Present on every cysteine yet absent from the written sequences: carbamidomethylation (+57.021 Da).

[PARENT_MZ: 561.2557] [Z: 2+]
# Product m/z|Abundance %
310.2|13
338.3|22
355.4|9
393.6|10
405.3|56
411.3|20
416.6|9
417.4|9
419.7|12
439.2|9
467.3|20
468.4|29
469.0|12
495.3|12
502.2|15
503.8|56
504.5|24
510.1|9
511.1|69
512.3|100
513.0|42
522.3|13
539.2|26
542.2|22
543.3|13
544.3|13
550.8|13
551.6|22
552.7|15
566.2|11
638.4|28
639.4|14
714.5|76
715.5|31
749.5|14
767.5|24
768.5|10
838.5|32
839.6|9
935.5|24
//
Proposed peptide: WPAEVQS(ph)PK - very high, 99%
Mods: phosphorylation on S7
Elemental formula: C48H73N12O17P
Share of listed intensity explained: 32%
Backbone bonds with an ion: 5 of 8
Neutral mass: 1120.497 Da
Order not shown by the fragments: V5-Q6, S7-K9
Fragment ions: 411.3 [y3], 638.4 [y5], 767.5 [y6], 838.5 [y7], 935.5 [y8], 468.4 [y8^2], 355.4 [b3], 522.3 [y4-NH3], 512.3 [p-H3PO4^2], 639.4 [y5 iso1], 768.5 [y6 iso1], 839.6 [y7 iso1]

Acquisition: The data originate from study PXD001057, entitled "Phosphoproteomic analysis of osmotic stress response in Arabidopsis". This sample is of Arabidopsis thaliana origin. Experimental condition: strain: Columbia-0; genotype: wild type; time: 10 d growth, 5 min treatment; medium: modified Murashige and Skoog liquid medium with 1% sucrose; extract: soluble fraction, phosphopeptides enriched by TiO2; fraction: SCX fraction 5. Mass spectrometer used: LTQ Orbitrap. Low-resolution MS/MS; allow 0.5 m/z on fragment masses.